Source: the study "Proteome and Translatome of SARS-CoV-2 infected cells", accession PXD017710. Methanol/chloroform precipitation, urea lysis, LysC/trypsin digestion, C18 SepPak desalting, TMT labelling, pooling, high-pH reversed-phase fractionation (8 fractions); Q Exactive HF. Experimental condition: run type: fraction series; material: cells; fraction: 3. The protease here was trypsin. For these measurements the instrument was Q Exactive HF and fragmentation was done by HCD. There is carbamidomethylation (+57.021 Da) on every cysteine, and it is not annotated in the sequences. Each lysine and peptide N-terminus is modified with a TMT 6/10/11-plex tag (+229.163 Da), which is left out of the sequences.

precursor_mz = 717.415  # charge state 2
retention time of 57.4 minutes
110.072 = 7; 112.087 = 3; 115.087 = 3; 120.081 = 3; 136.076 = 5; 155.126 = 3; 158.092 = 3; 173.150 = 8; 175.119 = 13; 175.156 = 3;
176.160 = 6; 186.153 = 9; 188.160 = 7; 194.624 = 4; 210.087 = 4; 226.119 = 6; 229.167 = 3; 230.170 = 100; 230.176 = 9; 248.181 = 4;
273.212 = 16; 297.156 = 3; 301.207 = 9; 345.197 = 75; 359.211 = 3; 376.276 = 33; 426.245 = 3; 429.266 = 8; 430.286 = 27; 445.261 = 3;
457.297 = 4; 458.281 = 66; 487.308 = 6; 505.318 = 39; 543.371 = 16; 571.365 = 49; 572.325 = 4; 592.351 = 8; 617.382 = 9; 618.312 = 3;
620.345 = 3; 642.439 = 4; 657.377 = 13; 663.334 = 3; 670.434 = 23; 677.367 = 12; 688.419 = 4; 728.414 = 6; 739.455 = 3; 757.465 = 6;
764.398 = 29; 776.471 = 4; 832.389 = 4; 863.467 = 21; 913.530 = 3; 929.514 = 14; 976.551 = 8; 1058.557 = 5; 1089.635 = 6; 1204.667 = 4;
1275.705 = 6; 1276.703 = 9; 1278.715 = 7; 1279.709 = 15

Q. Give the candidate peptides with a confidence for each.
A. DLIVSGDEK [near certain, 99%]

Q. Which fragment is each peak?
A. 230.170 intact tag; 345.197 b1+; 376.276 y1+; 430.286 a2+; 458.281 b2+; 487.308 y2-H2O+; 505.318 y2+; 543.371 a3+; 571.365 b3+; 620.345 y3+; 642.439 a4+; 670.434 b4+; 677.367 y4+; 739.455 b5-H2O+; 757.465 b5+; 764.398 y5+; 863.467 y6+; 929.514 b7+; 976.551 y7+; 1058.557 b8+; 1089.635 y8+

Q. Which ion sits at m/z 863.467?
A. Assignment for m/z 863.467: y6+, i.e. the last 6 residues (VSGDEK), charge 1+.

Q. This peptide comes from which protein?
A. Gem-associated protein 5 (GEMIN5, Q8TEQ6), residues 123 to 131.

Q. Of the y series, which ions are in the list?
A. y1, y2, y3, y4, y5, y6, y7 and y8.